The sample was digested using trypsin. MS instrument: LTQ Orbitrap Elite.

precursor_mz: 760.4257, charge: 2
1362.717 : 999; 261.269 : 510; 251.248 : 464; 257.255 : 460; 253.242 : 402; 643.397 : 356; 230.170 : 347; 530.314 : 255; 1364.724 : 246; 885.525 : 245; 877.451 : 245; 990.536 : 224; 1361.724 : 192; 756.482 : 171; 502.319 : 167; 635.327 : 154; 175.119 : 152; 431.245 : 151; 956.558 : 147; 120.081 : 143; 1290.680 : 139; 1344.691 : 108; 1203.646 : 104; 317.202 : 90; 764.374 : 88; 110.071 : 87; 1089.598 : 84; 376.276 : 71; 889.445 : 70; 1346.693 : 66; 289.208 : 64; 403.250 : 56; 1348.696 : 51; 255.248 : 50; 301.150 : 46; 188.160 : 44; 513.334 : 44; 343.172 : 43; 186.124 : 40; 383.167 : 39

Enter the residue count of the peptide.
12 amino acid residues.

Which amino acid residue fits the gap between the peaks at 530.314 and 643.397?
Gap: 113.083 | Match: leucine or isoleucine (L/I) | Residue mass: 113.084

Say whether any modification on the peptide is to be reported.
Yes. Modification(s): a TMT 6/10/11-plex tag on the N-terminus.

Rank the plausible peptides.
[TMT6plex]-SNVILEAFGNAR
Certainty: firm

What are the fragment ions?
[(643.397, "b(4)"), (230.170, "cleaved tag"), (530.314, "b(3)"), (885.525, "b(6)"), (877.451, "y(8)"), (990.536, "y(9)"), (756.482, "b(5)"), (502.319, "a(3)"), (635.327, "y(6)"), (175.119, "y(1)"), (431.245, "b(2)"), (956.558, "b(7)"), (120.081, "imm. F"), (1203.646, "y(11)"), (317.202, "b(1)"), (764.374, "y(7)"), (1089.598, "y(10)"), (289.208, "a(1)"), (403.250, "a(2)"), (343.172, "y(3)-NH3")]

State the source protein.
Myosin I (MGAL_10B026150, A0A8B6BZN5), residues 855 to 866.